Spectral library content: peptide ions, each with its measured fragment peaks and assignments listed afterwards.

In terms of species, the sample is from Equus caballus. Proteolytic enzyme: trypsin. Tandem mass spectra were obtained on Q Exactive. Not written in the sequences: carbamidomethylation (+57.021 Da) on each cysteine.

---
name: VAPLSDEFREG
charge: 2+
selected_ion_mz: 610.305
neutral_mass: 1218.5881
mz: [101.071,120.081,129.103,136.076,143.118,171.113,175.119,183.149,201.124,203.139,207.113,211.144,215.139,299.062,300.192,355.070,361.184,508.253,525.248,622.294,623.298,637.295,734.330,735.334,751.354,839.354,952.437,1049.490]
h: [8,100,15,15,10,3,16,26,6,6,9,6,6,6,9,21,9,11,6,7,13,7,3,6,6,23,10,8]
label: [null,"immonium F",null,null,"a(2)","b(2)",null,"internal-PL-CO","internal-LS",null,null,"internal-PL",null,null,null,null,"y(3)","y(4)","y(9) 2+",null,null,"y(5)",null,null,null,"y(7)","y(8)","y(9)"]
Assignment confidence: 0.99